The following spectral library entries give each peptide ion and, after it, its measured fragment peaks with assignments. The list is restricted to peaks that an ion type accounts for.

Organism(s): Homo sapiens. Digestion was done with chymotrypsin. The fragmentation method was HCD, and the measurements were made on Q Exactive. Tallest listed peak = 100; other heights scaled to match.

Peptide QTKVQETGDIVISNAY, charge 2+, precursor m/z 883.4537
mz 136.075 h 19 ann Imm-Y
mz 158.092 h 15 ann internal NA-CO
mz 173.128 h 21 ann internal IS-CO
mz 182.081 h 37 ann y1+
mz 185.165 h 9 ann internal IV-CO
mz 186.087 h 35 ann internal NA
mz 201.123 h 23 ann internal IS
mz 202.082 h 100 ann internal SN
mz 213.159 h 12 ann internal IV
mz 228.134 h 7 ann internal VQ
mz 230.114 h 8 ann b2+
mz 253.118 h 38 ann y2+
mz 273.119 h 71 ann internal SNA
mz 274.103 h 8 ann internal TGD
mz 297.156 h 11 ann internal ISN-H2O
mz 315.166 h 28 ann internal ISN
mz 340.198 h 8 ann b3-H2O+
mz 350.134 h 7 ann y3-NH3+
mz 358.209 h 15 ann b3+
mz 367.161 h 14 ann y3+
mz 386.203 h 37 ann internal ISNA
mz 436.184 h 10 ann y4-H2O+
mz 437.166 h 17 ann y4-NH3+
mz 439.266 h 7 ann b4-H2O+
mz 440.252 h 15 ann b4-NH3+
mz 454.192 h 22 ann y4+
mz 457.277 h 17 ann b4+
mz 485.271 h 13 ann internal KVQE
mz 494.240 h 44 ann b9++
mz 541.776 h 23 ann b10-H2O++
mz 550.246 h 17 ann y5-NH3+
mz 550.783 h 70 ann b10++
mz 568.312 h 14 ann b5-NH3+
mz 585.333 h 9 ann b5+
mz 591.311 h 22 ann b11-H2O++
mz 600.317 h 42 ann b11++
mz 691.369 h 11 ann b13-H2O++
mz 697.353 h 12 ann b6-NH3+
mz 700.376 h 7 ann b13++
mz 714.375 h 15 ann b6+
mz 783.906 h 24 ann b15-H2O++
mz 784.403 h 42 ann b15-NH3++
mz 792.911 h 11 ann b15++
mz 798.402 h 10 ann b7-NH3+
mz 815.425 h 8 ann b7+
mz 970.454 h 20 ann b9-NH3+
mz 987.473 h 37 ann b9+
mz 1082.556 h 17 ann b10-H2O+
mz 1083.539 h 34 ann b10-NH3+
mz 1100.559 h 41 ann b10+
mz 1181.616 h 30 ann b11-H2O+
mz 1182.605 h 41 ann b11-NH3+
mz 1199.626 h 61 ann b11+
mz 1294.695 h 17 ann b12-H2O+
mz 1295.677 h 19 ann b12-NH3+
mz 1312.710 h 30 ann b12+
Assignment confidence: 0.99

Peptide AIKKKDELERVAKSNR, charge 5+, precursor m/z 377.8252
mz 157.133 h 100 ann a2+
mz 175.119 h 9 ann y1+
mz 185.128 h 17 ann b2+
mz 188.600 h 6 ann y3++
mz 277.503 h 6 ann y7+++
mz 285.210 h 5 ann b5++
mz 289.162 h 11 ann y2+
mz 358.216 h 8 ann y9+++
mz 363.618 h 17 ann y15^5
mz 363.818 h 12 ann y15^5 13C
mz 372.224 h 5 ann internal KKD
mz 374.223 h 10 ann precursor-H2O^5
mz 374.421 h 15 ann precursor-NH3^5
mz 374.621 h 14 ann precursor-NH3^5 13C
mz 374.822 h 9 ann precursor-NH3^5 13C2
mz 376.194 h 37 ann y3+
mz 385.292 h 6 ann internal KKK
mz 401.227 h 10 ann y10+++
mz 407.241 h 5 ann b7++
mz 415.750 h 8 ann y7++
mz 439.568 h 20 ann y11+++
mz 461.277 h 7 ann b12+++
mz 471.764 h 5 ann y8-NH3++
mz 480.272 h 26 ann y8++
mz 482.265 h 24 ann y12+++
mz 504.289 h 8 ann y4+
mz 524.965 h 62 ann y13+++
mz 528.303 h 6 ann b9++
mz 536.814 h 31 ann y9++
mz 567.663 h 34 ann y14+++
mz 592.326 h 10 ann y10-H2O++
mz 601.336 h 21 ann y10++
mz 658.849 h 34 ann y11++
mz 714.384 h 4 ann y12-NH3++
mz 722.896 h 24 ann y12++
mz 786.940 h 4 ann y13++
Assignment confidence: 0.99

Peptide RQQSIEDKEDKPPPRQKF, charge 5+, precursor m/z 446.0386
mz 120.081 h 38 ann Imm-F
mz 166.086 h 20 ann y1+
mz 173.128 h 33 ann internal SI-CO
mz 195.113 h 7 ann internal PP
mz 201.123 h 7 ann internal SI
mz 207.117 h 23 ann b3++
mz 241.627 h 19 ann b4-H2O++
mz 244.129 h 11 ann internal DK
mz 250.632 h 15 ann b4++
mz 268.140 h 9 ann b2-NH3+
mz 285.167 h 61 ann b2+
mz 290.505 h 8 ann y7+++
mz 355.161 h 10 ann internal EDK-H2O
mz 373.170 h 9 ann internal EDK
mz 385.233 h 9 ann a3+
mz 386.727 h 30 ann y6++
mz 413.227 h 53 ann b3+
mz 435.253 h 100 ann y7++
mz 442.636 h 14 ann precursor-NH3^5
mz 457.257 h 14 ann y11+++
mz 472.265 h 15 ann a4+
mz 482.247 h 29 ann b4-H2O+
mz 483.231 h 26 ann b4-NH3+
mz 495.599 h 34 ann y12+++
mz 499.299 h 17 ann y8++
mz 500.257 h 80 ann b4+
mz 501.267 h 19 ann internal KEDK
mz 538.614 h 48 ann y13+++
mz 576.309 h 33 ann y14+++
mz 605.320 h 14 ann y15+++
mz 607.366 h 7 ann internal PPRQK
mz 621.338 h 10 ann y10++
mz 675.393 h 34 ann y5+
mz 685.382 h 11 ann y11++
mz 704.423 h 11 ann internal PPPRQK
mz 742.892 h 12 ann y12++
mz 772.446 h 63 ann y6+
mz 798.411 h 8 ann y13-H2O++
mz 807.419 h 16 ann y13++
mz 869.498 h 41 ann y7+
Assignment confidence: 0.99

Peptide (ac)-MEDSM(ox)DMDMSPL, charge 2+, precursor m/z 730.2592
mz 132.102 h 2 ann y1+
mz 146.063 h 7 ann a1+
mz 174.058 h 8 ann b1+
mz 211.144 h 2 ann y2-H2O+
mz 229.155 h 100 ann y2+
mz 303.100 h 2 ann b2+
mz 314.098 h 5 ann internal EDS-H2O
mz 316.187 h 7 ann y3+
mz 332.108 h 3 ann internal EDS
mz 334.105 h 4 ann internal DMS
mz 350.100 h 3 ann internal DSM(ox)
mz 362.098 h 2 ann internal DMD
mz 394.110 h 2 ann internal M(ox)DM
mz 418.128 h 3 ann b3+
mz 465.129 h 2 ann internal DSM(ox)D
mz 481.144 h 1 ann internal SM(ox)DM
mz 487.151 h 4 ann b4-H2O+
mz 505.159 h 6 ann b4+
mz 509.134 h 4 ann internal M(ox)DMD
mz 634.183 h 2 ann b5-H2O+
mz 749.209 h 3 ann b6-H2O+
mz 767.221 h 4 ann b6+
mz 995.276 h 2 ann b8-H2O+
Assignment confidence: 0.98